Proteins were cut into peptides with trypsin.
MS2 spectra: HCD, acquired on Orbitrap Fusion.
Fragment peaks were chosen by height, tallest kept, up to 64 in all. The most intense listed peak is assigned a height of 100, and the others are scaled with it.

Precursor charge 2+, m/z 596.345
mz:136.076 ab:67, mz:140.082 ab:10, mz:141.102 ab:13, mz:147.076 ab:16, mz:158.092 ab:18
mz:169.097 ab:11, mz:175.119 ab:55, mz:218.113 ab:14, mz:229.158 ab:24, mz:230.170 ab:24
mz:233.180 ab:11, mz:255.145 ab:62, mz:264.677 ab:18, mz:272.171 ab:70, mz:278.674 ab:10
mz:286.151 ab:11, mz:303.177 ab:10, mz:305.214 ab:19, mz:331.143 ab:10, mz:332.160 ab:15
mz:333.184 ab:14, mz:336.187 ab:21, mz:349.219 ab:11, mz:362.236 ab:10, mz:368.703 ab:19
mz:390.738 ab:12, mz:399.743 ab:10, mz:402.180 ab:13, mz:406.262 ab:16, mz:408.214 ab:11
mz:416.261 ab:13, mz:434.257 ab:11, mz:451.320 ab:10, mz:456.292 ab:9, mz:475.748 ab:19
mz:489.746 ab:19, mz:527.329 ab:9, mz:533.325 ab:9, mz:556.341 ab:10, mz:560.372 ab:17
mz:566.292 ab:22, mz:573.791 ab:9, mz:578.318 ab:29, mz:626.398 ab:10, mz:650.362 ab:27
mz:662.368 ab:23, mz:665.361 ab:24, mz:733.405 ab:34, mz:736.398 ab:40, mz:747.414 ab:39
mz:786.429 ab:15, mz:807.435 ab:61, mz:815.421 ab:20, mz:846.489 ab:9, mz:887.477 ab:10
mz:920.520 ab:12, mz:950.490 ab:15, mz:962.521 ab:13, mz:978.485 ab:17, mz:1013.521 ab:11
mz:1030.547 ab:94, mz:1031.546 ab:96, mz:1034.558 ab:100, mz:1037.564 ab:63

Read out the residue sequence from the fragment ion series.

The 2+ precursor ion, m/z 596.345, has neutral mass 1190.675 Da.

y ions in order from the C-terminus, measured from water plus a proton (19.018):
y1 175.119: +156.101 = R
y2 272.171: +97.052 = P
y4 456.292: +184.121 = tentatively A + L/I, order unknown
y5 527.329: +71.037 = A
y6 626.398: +99.069 = V
y7 786.429: +160.031 = C(+57.02)
Last y -> MH+ (whole peptide): 405.25 = T with the terminal +304.21

b series, reading in from the N-terminus, initial value a proton (1.007):
b1 406.262: +405.255 = T with the terminal +304.21
b2 566.292: +160.030 = C(+57.02)
b3 665.361: +99.069 = V
b4 736.398: +71.037 = A
b5 807.435: +71.037 = A
b6 920.520: +113.085 = L/I
Whole peptide (MH+, less water) minus the last b ion: 253.15 = tentatively P + R, order unknown

With a calculated mass of 1190.677 Da, (tmtpro)-TC(cam)VAAIPR is the matched peptide. These steps cannot tell L from I.

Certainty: 0.99
Ions assigned: y(1)-NH3 (158.092), y(1) (175.119), y(2)-NH3 (255.145), y(2) (272.171), tag ion (305.214), C(cam)VA internal (331.143), C(cam)VAA internal (402.180), b(1) (406.262), y(4) (456.292), y(5) (527.329), b(2) (566.292), y(6) (626.398), b(3) (665.361), b(4) (736.398), y(7) (786.429), b(5) (807.435), b(6) (920.520)